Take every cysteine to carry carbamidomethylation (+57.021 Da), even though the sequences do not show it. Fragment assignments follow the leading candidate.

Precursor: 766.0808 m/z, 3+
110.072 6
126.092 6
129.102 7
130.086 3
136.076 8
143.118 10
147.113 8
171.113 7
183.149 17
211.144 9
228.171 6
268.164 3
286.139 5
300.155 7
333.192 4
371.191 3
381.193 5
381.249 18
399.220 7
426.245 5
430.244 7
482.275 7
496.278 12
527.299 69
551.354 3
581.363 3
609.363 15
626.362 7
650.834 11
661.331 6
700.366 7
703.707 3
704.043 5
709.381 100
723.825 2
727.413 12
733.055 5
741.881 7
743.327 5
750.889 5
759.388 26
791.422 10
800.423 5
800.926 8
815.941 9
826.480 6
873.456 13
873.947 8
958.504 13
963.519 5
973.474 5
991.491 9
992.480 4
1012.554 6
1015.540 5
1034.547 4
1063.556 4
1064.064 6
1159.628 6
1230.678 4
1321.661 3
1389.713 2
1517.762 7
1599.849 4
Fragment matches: Imm-H = 110.072 | Imm-K(ac)-NH3 = 126.092 | y1-H2O = 129.102 | y1-NH3 = 130.086 | a2 = 143.118 | y1 = 147.113 | b2 = 171.113 | int. PL-CO = 183.149 | int. PL = 211.144 | b3 = 268.164 | int. K[Acetyl]D = 286.139 | y2 = 333.192 | int. PPW = 381.193 | b4 = 381.249 | y3 = 430.244 | y8++ = 482.275 | int. PLK[Acetyl]D = 496.278 | y4 = 527.299 | b5 = 551.354 | int. PLK[Acetyl]DL = 609.363 | y5 = 626.362 | y11++ = 661.331 | y18+++ = 709.381 | y6 = 727.413 | y19+++ = 733.055 | y13-NH3++ = 750.889 | y13++ = 759.388 | y14++ = 815.941 | y7 = 826.480 | y15++ = 873.456 | y16++ = 958.504 | y18++ = 1063.556 | y18++ isotope = 1064.064 | y11 = 1321.661 | y13 = 1517.762
Assignment: VAPLK[Acetyl]DLPVNDEHVTVPPWK
Conf.: very strong
Other contenders: none found
Chemical formula: C107H166N26O30
Monoisotopic mass: 2295.2263 Da
Matched intensity: 73%
Species: Homo sapiens
Observed mass: 2295.221 Da
Order taken from the database: P8-V9, N10-E12

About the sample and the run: The sample material stems from Homo sapiens. Protein cleavage by trypsin. Fragmented using HCD.